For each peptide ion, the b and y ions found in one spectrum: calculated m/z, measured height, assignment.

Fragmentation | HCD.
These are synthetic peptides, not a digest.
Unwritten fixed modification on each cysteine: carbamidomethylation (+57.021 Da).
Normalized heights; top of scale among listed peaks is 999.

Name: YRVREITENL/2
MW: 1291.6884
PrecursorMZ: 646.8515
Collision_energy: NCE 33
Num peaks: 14
132.102 190 y1
246.145 320 y2
320.172 180 b2
352.696 450 b5²⁺
375.187 40 y3
409.238 70 b6²⁺
459.761 120 b7²⁺
476.235 50 y4
524.283 999 b8²⁺
575.341 120 b4
581.304 659 b9²⁺
874.463 100 y7
973.531 410 y8
1047.558 80 b8

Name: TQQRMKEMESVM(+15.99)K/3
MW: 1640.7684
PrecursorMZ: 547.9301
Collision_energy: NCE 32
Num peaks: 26
147.113 593 y1
230.114 709 b2
257.640 58 b4²⁺
294.148 465 y2
387.208 139 b6²⁺
393.217 93 y3
451.729 662 b7²⁺
480.249 395 y4
499.238 70 y8²⁺
517.250 209 b8²⁺
564.759 35 y9²⁺
581.771 163 b9²⁺
609.291 418 y5
625.287 360 b10²⁺
642.809 174 y10²⁺
645.314 279 b5
706.838 999 y11²⁺
740.332 383 y6
748.339 105 b12²⁺
770.868 151 y12²⁺
773.409 383 b6
869.374 256 y7
902.451 128 b7
997.469 35 y8
1033.492 46 b8
1162.534 35 b9

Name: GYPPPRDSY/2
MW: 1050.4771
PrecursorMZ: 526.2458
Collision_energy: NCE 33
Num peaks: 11
182.081 40 y1
221.092 40 b2
269.113 20 y2
319.151 10 y5²⁺
367.677 490 y6²⁺
416.203 999 y7²⁺
540.241 20 y4
637.294 340 y5
668.352 20 b6
734.347 769 y6
831.400 410 y7